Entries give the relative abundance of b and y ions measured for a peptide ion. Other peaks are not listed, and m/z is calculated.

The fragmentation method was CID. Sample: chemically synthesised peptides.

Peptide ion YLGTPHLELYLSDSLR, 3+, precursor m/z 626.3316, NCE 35
MZ:800.920, rel_int:999, id:y_14++
MZ:577.294, rel_int:220, id:y_5
MZ:721.886, rel_int:130, id:y_12++
MZ:277.155, rel_int:120, id:b_2
MZ:690.378, rel_int:100, id:y_6
MZ:490.262, rel_int:80, id:y_4
MZ:650.850, rel_int:60, id:b_11++
MZ:857.462, rel_int:60, id:y_15++
MZ:594.308, rel_int:40, id:b_10++
MZ:853.441, rel_int:40, id:y_7
MZ:375.235, rel_int:30, id:y_3
MZ:694.366, rel_int:30, id:b_12++
MZ:1024.546, rel_int:30, id:b_9
MZ:1187.609, rel_int:30, id:b_10
MZ:345.693, rel_int:20, id:y_6++
MZ:512.777, rel_int:20, id:b_9++
MZ:604.830, rel_int:20, id:y_10++
MZ:772.409, rel_int:20, id:y_13++
MZ:911.462, rel_int:20, id:b_8
MZ:427.224, rel_int:10, id:y_7++
MZ:435.224, rel_int:10, id:b_4
MZ:751.880, rel_int:10, id:b_13++
MZ:966.525, rel_int:10, id:y_8

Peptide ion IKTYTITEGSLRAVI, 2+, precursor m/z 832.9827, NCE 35
MZ:767.435, rel_int:999, id:b_14++
MZ:945.536, rel_int:220, id:y_9
MZ:776.441, rel_int:210, id:y_14++
MZ:717.901, rel_int:190, id:b_13++
MZ:715.446, rel_int:170, id:y_7
MZ:1423.779, rel_int:160, id:y_13
MZ:682.383, rel_int:150, id:b_12++
MZ:720.429, rel_int:140, id:b_6
MZ:1159.668, rel_int:120, id:y_11
MZ:1058.620, rel_int:90, id:y_10
MZ:1322.731, rel_int:90, id:y_12
MZ:844.489, rel_int:70, id:y_8
MZ:950.519, rel_int:70, id:b_8
MZ:658.425, rel_int:50, id:y_6
MZ:458.309, rel_int:40, id:y_4
MZ:571.393, rel_int:40, id:y_5
MZ:607.345, rel_int:30, id:b_5
MZ:1007.541, rel_int:30, id:b_9
MZ:1207.657, rel_int:30, id:b_11
MZ:242.186, rel_int:20, id:b_2
MZ:343.234, rel_int:20, id:b_3
MZ:473.272, rel_int:20, id:y_9++
MZ:504.274, rel_int:20, id:b_9++
MZ:604.332, rel_int:20, id:b_11++
MZ:661.869, rel_int:20, id:y_12++
MZ:821.477, rel_int:20, id:b_7
MZ:506.297, rel_int:10, id:b_4
MZ:1094.573, rel_int:10, id:b_10

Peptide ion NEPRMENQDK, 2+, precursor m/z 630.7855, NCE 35
MZ:509.243, rel_int:999, id:y_8++
MZ:1114.458, rel_int:150, id:b_9
MZ:871.373, rel_int:130, id:b_7
MZ:1017.478, rel_int:130, id:y_8
MZ:500.219, rel_int:120, id:b_8++
MZ:757.330, rel_int:110, id:b_6
MZ:999.431, rel_int:90, id:b_8
MZ:504.241, rel_int:80, id:y_4
MZ:573.764, rel_int:60, id:y_9++
MZ:497.247, rel_int:50, id:b_4
MZ:764.324, rel_int:50, id:y_6
MZ:244.093, rel_int:40, id:b_2
MZ:262.140, rel_int:30, id:y_2
MZ:557.733, rel_int:30, id:b_9++
MZ:390.198, rel_int:20, id:y_3
MZ:436.190, rel_int:20, id:b_7++
MZ:314.647, rel_int:10, id:b_5++
MZ:341.146, rel_int:10, id:b_3

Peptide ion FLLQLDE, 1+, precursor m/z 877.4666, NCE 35
MZ:615.386, rel_int:999, id:b_5
MZ:730.398, rel_int:989, id:y_6
MZ:502.302, rel_int:539, id:b_4
MZ:617.314, rel_int:390, id:y_5
MZ:504.230, rel_int:370, id:y_4
MZ:374.244, rel_int:290, id:b_3
MZ:261.160, rel_int:100, id:b_2
MZ:376.171, rel_int:50, id:y_3
MZ:263.087, rel_int:20, id:y_2

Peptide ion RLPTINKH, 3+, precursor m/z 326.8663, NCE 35
MZ:468.293, rel_int:999, id:b_4
MZ:398.215, rel_int:869, id:y_3
MZ:156.077, rel_int:679, id:y_1
MZ:270.192, rel_int:679, id:b_2
MZ:511.299, rel_int:320, id:y_4
MZ:256.153, rel_int:200, id:y_4++
MZ:411.745, rel_int:130, id:y_7++
MZ:234.650, rel_int:120, id:b_4++
MZ:581.377, rel_int:110, id:b_5
MZ:284.172, rel_int:100, id:y_2
MZ:184.126, rel_int:80, id:b_3++
MZ:199.611, rel_int:70, id:y_3++
MZ:291.192, rel_int:50, id:b_5++
MZ:355.203, rel_int:50, id:y_6++
MZ:612.346, rel_int:50, id:y_5
MZ:367.245, rel_int:40, id:b_3
MZ:695.420, rel_int:20, id:b_6
MZ:135.600, rel_int:10, id:b_2++

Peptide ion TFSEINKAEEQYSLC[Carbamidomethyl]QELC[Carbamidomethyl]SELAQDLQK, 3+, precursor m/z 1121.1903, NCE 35
MZ:1031.537, rel_int:999, id:y_9
MZ:1086.002, rel_int:909, id:b_18++
MZ:1191.567, rel_int:858, id:y_10
MZ:1042.985, rel_int:768, id:y_17++
MZ:702.378, rel_int:756, id:y_6
MZ:1020.500, rel_int:679, id:b_9
MZ:1330.596, rel_int:653, id:b_22++
MZ:815.462, rel_int:602, id:y_7
MZ:1440.664, rel_int:602, id:b_12
MZ:1544.200, rel_int:602, id:b_26++
MZ:1304.651, rel_int:589, id:y_11
MZ:961.453, rel_int:538, id:y_16++
MZ:1029.460, rel_int:538, id:b_17++
MZ:861.395, rel_int:461, id:y_14++
MZ:503.282, rel_int:448, id:y_4
MZ:1277.601, rel_int:448, id:b_11
MZ:1430.144, rel_int:423, id:b_24++
MZ:1149.542, rel_int:410, id:b_10
MZ:891.457, rel_int:384, id:b_8
MZ:1640.780, rel_int:359, id:b_14
MZ:631.341, rel_int:346, id:y_5
MZ:944.505, rel_int:346, id:y_8
MZ:1274.054, rel_int:346, id:b_21++
MZ:1392.644, rel_int:320, id:y_23++
MZ:964.938, rel_int:282, id:b_16++
MZ:1107.014, rel_int:282, id:y_18++
MZ:1487.658, rel_int:282, id:b_25++
MZ:917.937, rel_int:269, id:y_15++
MZ:1171.536, rel_int:269, id:y_19++
MZ:1366.115, rel_int:269, id:b_23++
MZ:1433.694, rel_int:269, id:y_12
MZ:1527.696, rel_int:269, id:b_13
MZ:1209.533, rel_int:256, id:b_20++
MZ:820.420, rel_int:243, id:b_7
MZ:1271.575, rel_int:230, id:y_21++
MZ:1557.224, rel_int:230, id:y_26++
MZ:1721.783, rel_int:230, id:y_14
MZ:1561.753, rel_int:218, id:y_13
MZ:1608.229, rel_int:205, id:b_27++
MZ:1335.623, rel_int:179, id:y_22++
MZ:1236.057, rel_int:154, id:y_20++
MZ:1513.708, rel_int:141, id:y_25++
MZ:388.255, rel_int:128, id:y_3
MZ:516.272, rel_int:115, id:y_9++
MZ:764.352, rel_int:102, id:b_13++
MZ:781.380, rel_int:102, id:y_13++
MZ:1166.017, rel_int:102, id:b_19++
MZ:1834.867, rel_int:102, id:y_15
MZ:1921.899, rel_int:102, id:y_16
MZ:596.287, rel_int:90, id:y_10++
MZ:639.304, rel_int:90, id:b_11++
MZ:720.836, rel_int:90, id:b_12++
MZ:900.909, rel_int:90, id:b_15++
MZ:1449.186, rel_int:77, id:y_24++
MZ:1630.758, rel_int:77, id:y_27++
MZ:578.282, rel_int:64, id:b_5
MZ:652.829, rel_int:64, id:y_11++
MZ:692.325, rel_int:64, id:b_6
MZ:1800.811, rel_int:64, id:b_15
MZ:465.198, rel_int:51, id:b_4
MZ:472.756, rel_int:51, id:y_8++
MZ:575.275, rel_int:51, id:b_10++
MZ:1928.870, rel_int:51, id:b_16
MZ:510.753, rel_int:38, id:b_9++
MZ:717.351, rel_int:38, id:y_12++
MZ:408.235, rel_int:26, id:y_7++
MZ:446.232, rel_int:26, id:b_8++
MZ:336.155, rel_int:13, id:b_3

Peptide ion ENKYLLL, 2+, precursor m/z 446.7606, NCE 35
MZ:245.186, rel_int:999, id:y_2
MZ:372.188, rel_int:946, id:b_3
MZ:132.102, rel_int:841, id:y_1
MZ:761.419, rel_int:631, id:b_6
MZ:358.270, rel_int:263, id:y_3
MZ:381.213, rel_int:210, id:b_6++
MZ:382.239, rel_int:210, id:y_6++
MZ:649.428, rel_int:210, id:y_5
MZ:648.335, rel_int:158, id:b_5
MZ:521.333, rel_int:105, id:y_4

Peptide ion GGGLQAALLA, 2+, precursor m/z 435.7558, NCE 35
MZ:413.214, rel_int:999, id:b_5
MZ:668.373, rel_int:597, id:b_8
MZ:781.457, rel_int:587, id:b_9
MZ:555.289, rel_int:525, id:b_7
MZ:458.297, rel_int:505, id:y_5
MZ:316.223, rel_int:391, id:y_3
MZ:387.260, rel_int:319, id:y_4
MZ:484.251, rel_int:299, id:b_6
MZ:203.139, rel_int:278, id:y_2
MZ:586.356, rel_int:124, id:y_6
MZ:285.156, rel_int:103, id:b_4
MZ:756.461, rel_int:31, id:y_8
MZ:813.483, rel_int:31, id:y_9
MZ:172.072, rel_int:10, id:b_3

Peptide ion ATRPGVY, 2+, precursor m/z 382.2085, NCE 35
MZ:582.336, rel_int:999, id:b_6
MZ:182.081, rel_int:569, id:y_1
MZ:435.224, rel_int:509, id:y_4
MZ:329.193, rel_int:500, id:b_3
MZ:346.690, rel_int:380, id:y_6++
MZ:591.325, rel_int:260, id:y_5
MZ:173.092, rel_int:90, id:b_2
MZ:291.672, rel_int:80, id:b_6++
MZ:483.267, rel_int:40, id:b_5
MZ:281.150, rel_int:20, id:y_2
MZ:692.373, rel_int:10, id:y_6